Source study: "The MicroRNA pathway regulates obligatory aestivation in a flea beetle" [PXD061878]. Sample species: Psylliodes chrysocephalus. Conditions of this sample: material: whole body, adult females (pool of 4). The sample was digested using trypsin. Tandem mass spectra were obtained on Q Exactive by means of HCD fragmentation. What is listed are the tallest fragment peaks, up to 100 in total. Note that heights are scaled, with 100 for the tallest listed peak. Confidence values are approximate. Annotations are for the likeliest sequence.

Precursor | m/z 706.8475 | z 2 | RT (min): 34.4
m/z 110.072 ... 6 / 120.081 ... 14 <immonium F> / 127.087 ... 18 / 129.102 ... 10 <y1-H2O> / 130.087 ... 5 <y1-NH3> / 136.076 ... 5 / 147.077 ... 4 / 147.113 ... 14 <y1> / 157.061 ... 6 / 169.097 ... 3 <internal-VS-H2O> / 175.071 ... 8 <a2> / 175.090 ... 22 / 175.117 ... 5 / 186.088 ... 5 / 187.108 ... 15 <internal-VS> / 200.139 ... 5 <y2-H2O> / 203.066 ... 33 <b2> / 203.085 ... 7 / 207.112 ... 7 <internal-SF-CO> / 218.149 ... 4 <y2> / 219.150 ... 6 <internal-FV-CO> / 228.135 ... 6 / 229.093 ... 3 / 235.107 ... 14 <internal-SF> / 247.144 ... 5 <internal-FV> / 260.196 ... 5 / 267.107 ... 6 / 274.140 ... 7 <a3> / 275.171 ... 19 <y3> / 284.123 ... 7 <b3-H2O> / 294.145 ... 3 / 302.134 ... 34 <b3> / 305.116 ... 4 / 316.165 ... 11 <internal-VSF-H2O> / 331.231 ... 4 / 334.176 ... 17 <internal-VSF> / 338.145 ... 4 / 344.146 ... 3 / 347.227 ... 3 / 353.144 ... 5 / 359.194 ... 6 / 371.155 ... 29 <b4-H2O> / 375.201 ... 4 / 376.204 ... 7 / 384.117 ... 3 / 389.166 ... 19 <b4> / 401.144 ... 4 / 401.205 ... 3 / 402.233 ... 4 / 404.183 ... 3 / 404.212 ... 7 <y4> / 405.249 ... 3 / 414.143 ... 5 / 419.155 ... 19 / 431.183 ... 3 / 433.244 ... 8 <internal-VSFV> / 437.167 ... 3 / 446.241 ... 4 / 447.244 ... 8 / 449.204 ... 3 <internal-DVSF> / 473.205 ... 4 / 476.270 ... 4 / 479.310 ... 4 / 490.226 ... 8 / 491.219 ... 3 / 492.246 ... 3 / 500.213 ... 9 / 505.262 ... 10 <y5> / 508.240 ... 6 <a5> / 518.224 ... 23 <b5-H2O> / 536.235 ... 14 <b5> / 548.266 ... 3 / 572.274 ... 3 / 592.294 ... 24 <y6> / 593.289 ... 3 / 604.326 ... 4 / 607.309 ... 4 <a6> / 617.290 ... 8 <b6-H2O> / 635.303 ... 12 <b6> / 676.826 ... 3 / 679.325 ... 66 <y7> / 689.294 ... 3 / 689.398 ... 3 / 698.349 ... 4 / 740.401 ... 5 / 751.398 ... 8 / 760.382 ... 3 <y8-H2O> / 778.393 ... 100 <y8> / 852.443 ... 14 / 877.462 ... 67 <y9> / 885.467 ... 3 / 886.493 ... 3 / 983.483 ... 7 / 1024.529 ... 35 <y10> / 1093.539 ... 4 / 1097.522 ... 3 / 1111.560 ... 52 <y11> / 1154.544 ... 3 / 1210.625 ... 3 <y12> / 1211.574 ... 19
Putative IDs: {"SDVSFVVSSTEGAK": 0.99}
PTMs: none; Monoisotopic mass: 1411.6831 Da; Error: -1.9 ppm; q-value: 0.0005; Termini: one end was not made by the enzyme; Residues the ladder does not order: S1-D2